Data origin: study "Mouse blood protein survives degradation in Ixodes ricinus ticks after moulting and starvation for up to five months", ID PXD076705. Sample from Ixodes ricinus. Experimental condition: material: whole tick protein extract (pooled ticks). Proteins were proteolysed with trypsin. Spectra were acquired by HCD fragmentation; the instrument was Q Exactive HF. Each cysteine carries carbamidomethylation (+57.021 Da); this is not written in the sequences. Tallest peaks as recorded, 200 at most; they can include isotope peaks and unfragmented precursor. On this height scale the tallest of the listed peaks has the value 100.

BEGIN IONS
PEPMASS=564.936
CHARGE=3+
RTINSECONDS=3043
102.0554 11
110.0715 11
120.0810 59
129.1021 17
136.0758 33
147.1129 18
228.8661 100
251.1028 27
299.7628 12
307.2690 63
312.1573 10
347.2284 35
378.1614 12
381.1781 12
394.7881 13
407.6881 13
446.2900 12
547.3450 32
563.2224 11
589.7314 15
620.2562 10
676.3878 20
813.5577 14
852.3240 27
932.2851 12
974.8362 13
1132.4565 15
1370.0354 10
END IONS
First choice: DYFHGYSFETVSLK 0.99
PTMs: none
Molecular formula: C80H109N17O24
Matched intensity: 47%
Backbone bonds with an ion: 5 of 13
Order taken from the database: D1-H4, G5-F8, T10-V11, S12-L13
Fragment matches:
* 102.06 = imm E
* 110.07 = imm H
* 120.08 = imm F
* 129.10 = y1-H2O
* 136.08 = imm Y
* 147.11 = y1
* 251.10 = a2
* 347.23 = y3
* 547.35 = y5
* 563.22 = b4
* 676.39 = y6
* 852.32 = b7-H2O